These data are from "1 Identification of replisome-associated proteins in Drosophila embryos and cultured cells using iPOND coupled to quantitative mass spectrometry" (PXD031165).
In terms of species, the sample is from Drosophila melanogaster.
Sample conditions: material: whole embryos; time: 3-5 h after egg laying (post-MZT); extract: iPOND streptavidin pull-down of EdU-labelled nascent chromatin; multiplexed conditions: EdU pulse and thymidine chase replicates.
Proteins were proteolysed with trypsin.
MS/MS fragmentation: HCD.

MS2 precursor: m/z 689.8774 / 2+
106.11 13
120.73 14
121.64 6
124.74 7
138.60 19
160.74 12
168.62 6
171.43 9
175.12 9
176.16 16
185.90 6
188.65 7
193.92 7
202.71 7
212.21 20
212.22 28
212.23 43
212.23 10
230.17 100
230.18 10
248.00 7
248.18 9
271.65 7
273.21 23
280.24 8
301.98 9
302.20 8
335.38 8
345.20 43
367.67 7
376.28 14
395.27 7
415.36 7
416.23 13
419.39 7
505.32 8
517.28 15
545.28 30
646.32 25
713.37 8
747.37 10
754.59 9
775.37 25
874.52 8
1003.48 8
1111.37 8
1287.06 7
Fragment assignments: tag ion = 230.17, b1 = 345.20, y1 = 376.28, b2 = 416.23, y2 = 505.32, a3 = 517.28, b3 = 545.28, b4 = 646.32, a5 = 747.37, b5 = 775.37, b7 = 1003.48
Possible peptides:
#1 [TMT6plex]-DAETEVEK[TMT6plex], 0.99
Theoretical neutral mass: 1377.7393 Da
Precursor mass error: +0.7 ppm
Bond coverage: 7 of 7
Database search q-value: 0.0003